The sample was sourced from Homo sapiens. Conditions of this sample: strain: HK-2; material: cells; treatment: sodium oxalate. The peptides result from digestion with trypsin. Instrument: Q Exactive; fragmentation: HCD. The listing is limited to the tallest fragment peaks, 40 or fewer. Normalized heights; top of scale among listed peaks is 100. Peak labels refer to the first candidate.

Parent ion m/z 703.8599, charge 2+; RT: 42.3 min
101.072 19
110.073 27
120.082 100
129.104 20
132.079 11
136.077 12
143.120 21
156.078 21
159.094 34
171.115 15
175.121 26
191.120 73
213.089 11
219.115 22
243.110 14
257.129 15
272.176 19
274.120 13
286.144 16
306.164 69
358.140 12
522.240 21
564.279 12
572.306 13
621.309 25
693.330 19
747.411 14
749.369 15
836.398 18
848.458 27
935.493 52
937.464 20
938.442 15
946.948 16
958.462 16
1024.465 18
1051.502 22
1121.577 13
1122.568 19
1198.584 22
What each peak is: y1 +R (175.121), y6 (747.411), y7 +T (848.458), y8 +S (935.493), y9 +W (1121.577), b2 +GL (171.115), b3 +D (286.144), a2 (143.120), immonium Q (101.072), immonium W (159.094)
Sequence: GLDWSTTQETLR
Confidence: high
Other candidates: -
PTMs: none; Molecular formula: C60H95N17O22; Calculated mass: 1405.6838 Da; Cleavages seen: 6 of 11; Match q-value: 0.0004; Source protein: DAZ-associated protein 1 (DAZAP1, Q96EP5); Residues: 16-27; Measured neutral mass: 1405.705 Da; Order not shown by the fragments: G1-L2, T7-L11